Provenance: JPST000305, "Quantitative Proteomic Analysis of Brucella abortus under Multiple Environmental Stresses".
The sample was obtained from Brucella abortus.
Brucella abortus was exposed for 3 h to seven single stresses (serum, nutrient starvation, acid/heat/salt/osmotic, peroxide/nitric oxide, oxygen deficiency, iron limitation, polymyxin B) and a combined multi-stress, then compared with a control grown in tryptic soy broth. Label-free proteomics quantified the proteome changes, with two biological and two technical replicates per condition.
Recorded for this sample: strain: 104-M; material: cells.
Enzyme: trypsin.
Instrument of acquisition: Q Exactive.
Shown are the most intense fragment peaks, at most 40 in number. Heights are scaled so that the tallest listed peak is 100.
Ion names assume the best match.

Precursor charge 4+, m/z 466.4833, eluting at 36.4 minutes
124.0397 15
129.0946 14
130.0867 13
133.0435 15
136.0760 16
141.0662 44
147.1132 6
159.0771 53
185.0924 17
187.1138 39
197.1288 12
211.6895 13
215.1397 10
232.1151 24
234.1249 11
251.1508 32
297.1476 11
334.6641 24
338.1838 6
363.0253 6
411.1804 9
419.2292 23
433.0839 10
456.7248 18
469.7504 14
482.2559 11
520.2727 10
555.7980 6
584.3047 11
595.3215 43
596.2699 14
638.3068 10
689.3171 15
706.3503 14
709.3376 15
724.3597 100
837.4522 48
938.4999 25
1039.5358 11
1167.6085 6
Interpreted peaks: y1 at 147.1132 | y4 at 595.3215 | y5 at 724.3597 | y6 at 837.4522 | y6^2 at 419.2292 | y7 at 938.4999 | y7^2 at 469.7504 | y8 at 1039.5358 | y8^2 at 520.2727 | y9^2 at 555.7980 | y10 at 1167.6085 | y10^2 at 584.3047 | y1-NH3 at 130.0867 | y5-H2O at 706.3503 | a2 at 159.0771 | internal-TL-H2O at 197.1288 | internal-TL at 215.1397 | internal-LH at 251.1508 | internal-LHC[+57.0215] at 411.1804 | immonium C(cam) at 133.0435 | immonium Y at 136.0760
Proposed peptides: {"GELHC[+57.0215]VGATTLEEYRK": "99%"}
Mods: carbamidomethylation on C5
Monoisotopic mass: 1861.8992 Da
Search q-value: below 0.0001
Protein match: Chaperone protein ClpB (clpB, Q57B27)
Protein positions: 307-322
Neutral mass: 1861.904 Da
Order not fixed by the main ion series: G1-V6, E13-R15